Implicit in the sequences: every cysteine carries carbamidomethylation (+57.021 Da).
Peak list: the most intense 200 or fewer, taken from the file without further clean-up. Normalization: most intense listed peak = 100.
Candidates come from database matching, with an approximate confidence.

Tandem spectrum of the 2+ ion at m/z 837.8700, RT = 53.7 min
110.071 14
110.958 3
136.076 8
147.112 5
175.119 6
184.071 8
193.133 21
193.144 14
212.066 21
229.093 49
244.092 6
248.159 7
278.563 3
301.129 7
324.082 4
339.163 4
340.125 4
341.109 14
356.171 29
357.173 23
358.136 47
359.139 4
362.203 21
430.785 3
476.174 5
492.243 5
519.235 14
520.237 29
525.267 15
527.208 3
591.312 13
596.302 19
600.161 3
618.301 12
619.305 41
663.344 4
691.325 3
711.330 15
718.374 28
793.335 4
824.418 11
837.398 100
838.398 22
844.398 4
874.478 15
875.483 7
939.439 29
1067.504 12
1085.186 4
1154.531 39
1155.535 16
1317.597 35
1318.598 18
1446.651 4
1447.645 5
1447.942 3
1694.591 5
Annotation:
  147.112 y1
  248.159 y2
  362.203 y3
  525.267 y4
  596.302 y5
  711.330 y6
  824.418 y7
  939.439 y8
  1067.504 y9
  1154.531 y10
  1317.597 y11
  1446.651 y12
  229.093 b2
  358.136 b3
  212.066 b2-NH3
  340.125 b3-H2O
  341.109 b3-NH3
  244.092 int NE
  136.076 Imm-Y
  359.139 b3 M+1
  1155.535 y10 M+1
  1318.598 y11 M+1
  1447.645 y12 M+1
Hits:
1. NNEYSQDLDAYNTK, probability 90%
Modifications: none | Formula: C70H103N19O29 | Share of listed intensity explained: 47% | Backbone bonds with an ion: 12 of 13 | From protein: Apolipoprotein B-100 (APOB, P04114) | Residues: 1989-2002 | Protein's organism: Homo sapiens | Order not shown by the fragments: none

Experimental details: Taxon: Homo sapiens. Plasma or serum proteins digested (trypsin) in an automatable workflow; some samples depleted and fractionated by basic reversed-phase; single-run 20 min gradient LC-MS/MS on Q Exactive instruments with label-free quantification. Ion dissociation was performed by HCD.